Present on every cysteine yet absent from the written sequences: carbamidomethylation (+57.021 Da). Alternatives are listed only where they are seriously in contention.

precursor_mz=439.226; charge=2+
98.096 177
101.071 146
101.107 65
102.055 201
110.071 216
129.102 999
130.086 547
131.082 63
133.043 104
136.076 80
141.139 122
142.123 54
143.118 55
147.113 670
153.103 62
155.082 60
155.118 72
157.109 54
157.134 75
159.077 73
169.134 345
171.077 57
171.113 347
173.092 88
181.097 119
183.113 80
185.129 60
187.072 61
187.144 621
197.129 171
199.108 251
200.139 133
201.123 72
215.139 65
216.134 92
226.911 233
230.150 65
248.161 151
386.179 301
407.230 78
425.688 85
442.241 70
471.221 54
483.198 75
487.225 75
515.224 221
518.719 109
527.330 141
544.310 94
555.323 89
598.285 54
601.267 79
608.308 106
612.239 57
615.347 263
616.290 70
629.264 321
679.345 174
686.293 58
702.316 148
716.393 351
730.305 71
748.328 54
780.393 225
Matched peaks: 147.113 (y1); 407.230 (y3); 608.308 (y5); 679.345 (y6); 780.393 (y7); 199.108 (b2); 471.221 (b5); 129.102 (y1-18); 130.086 (y1-17); 544.310 (y5-64); 615.347 (y6-64); 716.393 (y7-64); 181.097 (b2-18); 171.113 (a2); 101.107 (immonium K)
Peptide call: PTASNM(+15.99)LK
Certainty: confident, 99%
Backbone bonds with an ion: 5 of 7
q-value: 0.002
Measured neutral mass: 876.437 Da
Order not shown by the fragments: S4-N5, M6-L7

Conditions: The protein sample was treated with trypsin for digestion. Instrument and fragmentation method: Orbitrap Exploris 480, HCD.